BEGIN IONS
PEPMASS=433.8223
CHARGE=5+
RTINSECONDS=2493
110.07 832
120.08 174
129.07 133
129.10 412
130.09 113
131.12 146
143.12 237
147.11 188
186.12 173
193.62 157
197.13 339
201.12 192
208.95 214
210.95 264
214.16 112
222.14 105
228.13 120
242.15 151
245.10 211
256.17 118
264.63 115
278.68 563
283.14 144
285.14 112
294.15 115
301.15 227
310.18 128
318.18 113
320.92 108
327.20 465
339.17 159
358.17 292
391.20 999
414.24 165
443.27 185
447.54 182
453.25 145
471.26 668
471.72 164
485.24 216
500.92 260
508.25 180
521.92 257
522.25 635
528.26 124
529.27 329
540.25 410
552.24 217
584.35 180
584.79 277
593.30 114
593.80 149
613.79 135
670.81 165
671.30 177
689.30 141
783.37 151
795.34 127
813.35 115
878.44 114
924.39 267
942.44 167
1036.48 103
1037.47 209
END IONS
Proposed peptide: GKDIGLQINFHGDELHPM[+15.9949]K
ID confidence: 99%
Modified residues: oxidation on M18
Molecular formula: C95H149N27O29S
Calculated monoisotopic mass: 2164.0735 Da
Matched intensity: 49%
Bonds covered: 13 of 18
Observed mass: 2164.075 Da
Fragment annotation:
110.07	immonium H
120.08	immonium F
129.10	y(1)-H2O
130.09	y(1)-NH3
147.11	y(1)
186.12	b(2)
264.63	y(4)++
283.14	b(3)-H2O
294.15	y(2)
301.15	b(3)
327.20	y(3)-CH4SO
391.20	y(3)
414.24	b(4)
443.27	a(5)
447.54	y(11)+++
453.25	b(5)-H2O
471.26	b(5)
471.72	y(8)++
485.24	y(12)+++
508.25	y(9)-CH4SO++
528.26	y(4)
540.25	y(9)++
613.79	y(10)++
670.81	y(11)++
671.30	y(11)++ M+1
878.44	y(8)-CH4SO
942.44	y(8)

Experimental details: The sample was obtained from Homo sapiens. The enzyme used for digestion was trypsin. MS2 fragmentation method: HCD.